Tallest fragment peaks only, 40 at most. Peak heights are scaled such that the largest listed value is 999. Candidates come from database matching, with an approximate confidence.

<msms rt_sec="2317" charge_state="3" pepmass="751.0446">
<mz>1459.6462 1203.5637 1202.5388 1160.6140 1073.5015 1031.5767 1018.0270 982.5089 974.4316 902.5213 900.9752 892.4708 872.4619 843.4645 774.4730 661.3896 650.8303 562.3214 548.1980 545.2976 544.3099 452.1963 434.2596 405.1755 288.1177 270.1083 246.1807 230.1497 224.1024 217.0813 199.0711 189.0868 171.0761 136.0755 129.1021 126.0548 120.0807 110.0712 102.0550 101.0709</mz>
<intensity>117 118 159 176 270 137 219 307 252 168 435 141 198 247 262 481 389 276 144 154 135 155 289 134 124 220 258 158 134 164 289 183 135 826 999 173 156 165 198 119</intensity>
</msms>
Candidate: ESAYDAQRAVEEQIVQSTKV
Chance of being right: 0.99
Modified residues: none
Molecular formula: C95H155N27O36
Explained intensity: 73%
Cleavages seen: 12 of 19
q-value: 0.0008
From protein: Aspartate, glycine, lysine and serine-rich protein (LOC103512488, A0A3Q0IZR5)
Location: 588-607
Protein's organism: Diaphorina citri
Precursor neutral mass: 2250.112 Da
Annotated peaks:
101.0709	imm. Q
102.0550	a1
136.0755	imm. Y
189.0868	a2
199.0711	b2-H2O
217.0813	b2
230.1497	TK internal
246.1807	y2
270.1083	b3-H2O
288.1177	b3
434.2596	y4
452.1963	b8-H2O++
544.3099	y5-H2O
545.2976	y5-NH3
548.1980	b5-H2O
562.3214	y5
661.3896	y6
774.4730	y7
843.4645	y15++
892.4708	y16-NH3++
900.9752	y16++
902.5213	y8
974.4316	b9-H2O
982.5089	y17++
1018.0270	y18++
1031.5767	y9
1073.5015	b10-H2O
1160.6140	y10
1202.5388	b11-H2O
1459.6462	b13-H2O

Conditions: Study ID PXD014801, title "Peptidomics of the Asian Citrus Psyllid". The origin of the sample is Diaphorina citri. Peptides extracted with phenol, chloroform/methanol or TCA/acetone methods, separated by centrifugal ultrafiltration, desalted, and analysed by high-resolution LC-MS/MS on an Orbitrap Fusion Lumos. No protease was used to prepare these peptides. Data acquired on Orbitrap Fusion Lumos.